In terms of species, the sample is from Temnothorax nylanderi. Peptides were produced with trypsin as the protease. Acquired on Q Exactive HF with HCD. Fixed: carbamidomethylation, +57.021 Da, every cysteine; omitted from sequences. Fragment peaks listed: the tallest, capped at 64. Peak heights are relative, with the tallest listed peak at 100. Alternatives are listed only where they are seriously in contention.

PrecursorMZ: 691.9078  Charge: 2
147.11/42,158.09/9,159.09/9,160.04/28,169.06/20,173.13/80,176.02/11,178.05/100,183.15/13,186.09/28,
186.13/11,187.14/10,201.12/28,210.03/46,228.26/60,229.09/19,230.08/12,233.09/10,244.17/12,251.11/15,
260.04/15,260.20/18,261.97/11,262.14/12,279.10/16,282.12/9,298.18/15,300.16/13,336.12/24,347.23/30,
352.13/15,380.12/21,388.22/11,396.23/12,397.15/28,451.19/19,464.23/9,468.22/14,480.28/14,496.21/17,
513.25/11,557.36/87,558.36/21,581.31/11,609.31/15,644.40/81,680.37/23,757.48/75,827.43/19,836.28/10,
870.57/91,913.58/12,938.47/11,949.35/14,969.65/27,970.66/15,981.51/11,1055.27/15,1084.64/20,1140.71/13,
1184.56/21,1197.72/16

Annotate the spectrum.
m/z 147.11: y1
m/z 158.09: a2
m/z 169.06: b2-NH3
m/z 186.09: b2
m/z 229.09: internal NGG
m/z 260.20: y2
m/z 282.12: b4-H2O
m/z 298.18: internal LSP
m/z 347.23: y3
m/z 397.15: b5-NH3
m/z 496.21: b6-NH3
m/z 513.25: b6
m/z 557.36: y5
m/z 644.40: y6
m/z 757.48: y7
m/z 870.57: y8
m/z 969.65: y9
m/z 1140.71: y11
m/z 1197.72: y12

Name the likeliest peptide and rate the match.
ANGGNVLLSPISIK
Confidence: 99%

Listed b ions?
b2 and b6.

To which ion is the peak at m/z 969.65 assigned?
m/z 969.65: y9, the last 9 residues (VLLSPISIK), charge 1+.

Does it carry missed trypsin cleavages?
The peptide contains none.

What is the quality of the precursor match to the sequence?
The computed m/z is 691.9037; the error is therefore +5.9 ppm.